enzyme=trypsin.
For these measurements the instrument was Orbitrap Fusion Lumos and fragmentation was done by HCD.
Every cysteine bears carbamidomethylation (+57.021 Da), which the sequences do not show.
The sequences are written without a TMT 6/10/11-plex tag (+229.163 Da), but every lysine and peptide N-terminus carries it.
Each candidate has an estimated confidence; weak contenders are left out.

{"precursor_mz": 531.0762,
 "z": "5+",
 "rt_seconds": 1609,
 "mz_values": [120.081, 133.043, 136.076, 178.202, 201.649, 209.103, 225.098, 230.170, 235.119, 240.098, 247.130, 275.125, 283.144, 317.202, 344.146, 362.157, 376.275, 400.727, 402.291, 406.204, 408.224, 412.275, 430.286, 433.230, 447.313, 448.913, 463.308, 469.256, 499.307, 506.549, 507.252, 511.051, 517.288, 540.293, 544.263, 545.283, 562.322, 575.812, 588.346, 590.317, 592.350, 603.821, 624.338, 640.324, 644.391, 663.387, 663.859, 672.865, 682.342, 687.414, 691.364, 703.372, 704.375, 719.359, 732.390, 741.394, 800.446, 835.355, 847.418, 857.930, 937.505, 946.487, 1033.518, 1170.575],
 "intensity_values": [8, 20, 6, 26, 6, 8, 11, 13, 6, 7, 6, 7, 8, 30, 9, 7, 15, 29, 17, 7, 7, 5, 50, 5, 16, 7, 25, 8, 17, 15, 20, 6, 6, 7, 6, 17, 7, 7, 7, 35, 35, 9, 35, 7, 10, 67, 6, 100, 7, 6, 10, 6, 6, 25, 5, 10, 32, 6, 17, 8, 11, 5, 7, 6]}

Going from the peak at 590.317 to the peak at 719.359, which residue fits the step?
Measured gap 129.042 versus residue mass 129.043: a match to glutamate (E).

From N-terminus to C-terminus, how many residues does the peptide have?
20 residues in total.

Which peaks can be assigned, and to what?
ion	m/z
y1	376.275
y2	463.308
y3	592.350
y4	663.387
y5	800.446
y5 2+	400.727
y6	937.505
y6 2+	469.256
y8 2+	540.293
y9 2+	575.812
y10 2+	624.338
y11 2+	672.865
y11 3+	448.913
y12 2+	741.394
b1	317.202
b2	430.286
b3	590.317
b4	719.359
b5	847.418
b6	946.487
b7	1033.518
b8	1170.575
b14 2+	857.930
y11-H2O 2+	663.859
y12-H2O 2+	732.390
b2-H2O	412.275
a2	402.291
a3	562.322
a4	691.364
internal AH	209.103
internal SH	225.098
internal HP	235.119
internal HH-CO	247.130
internal HH	275.125
internal SHH-H2O	344.146
internal SHH	362.157
internal PPAAA	408.224
internal PPAAAH	545.283
imm C(cam)	133.043
tag ion	230.170

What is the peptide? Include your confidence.
SICEQVSHHPPAAAHHAESK [0.99]

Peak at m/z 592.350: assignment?
The m/z 592.350 peak is y3, meaning the last 3 residues (ESK), charge 1+.

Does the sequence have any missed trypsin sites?
No site was missed.

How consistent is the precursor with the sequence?
The theoretical m/z is 531.0761, which gives an error of +0.2 ppm.